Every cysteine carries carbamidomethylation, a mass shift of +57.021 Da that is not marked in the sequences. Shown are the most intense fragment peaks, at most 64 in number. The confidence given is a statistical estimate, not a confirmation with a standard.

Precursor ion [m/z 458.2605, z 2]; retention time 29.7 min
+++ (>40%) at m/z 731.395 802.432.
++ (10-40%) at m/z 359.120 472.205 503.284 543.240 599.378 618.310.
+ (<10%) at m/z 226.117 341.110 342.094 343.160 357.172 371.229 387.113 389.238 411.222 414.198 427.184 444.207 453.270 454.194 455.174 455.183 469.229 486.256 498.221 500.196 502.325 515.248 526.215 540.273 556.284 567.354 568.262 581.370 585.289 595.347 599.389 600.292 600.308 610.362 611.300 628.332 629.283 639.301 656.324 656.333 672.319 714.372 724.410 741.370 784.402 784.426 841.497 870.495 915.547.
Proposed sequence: IAIDNEIK
Confidence in the match: confident
Next best: nothing close
Molecular formula: C40H70N10O14
Monoisotopic mass: 914.5073 Da
Precursor mass error: -0.9 ppm
Explained intensity: 74%
Cleavages seen: 6 of 7
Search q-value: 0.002
Residues whose order the peaks leave open: I7-K8
Ions assigned: 389.238 = y3 +EIK; 503.284 = y4 +N; 618.310 = y5 +D; 731.395 = y6 +I; 802.432 = y7 +A; 656.324 = b6; 371.229 = y3-H2O; 486.256 = y4-NH3; 714.372 = y6-NH3; 784.426 = y7-H2O; 639.301 = b6-NH3; 628.332 = a6; 341.110 = int DNE-H2O; 343.160 = int IDN; 359.120 = int DNE; 414.198 = int AIDN; 472.205 = int IDNE

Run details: The sample was sourced from Chryseobacterium nematophagum. Sample details: material: culture supernatant (secreted proteins); time: overnight culture; extract: TCA precipitation. Proteolysis: trypsin. For these measurements the instrument was timsTOF HT.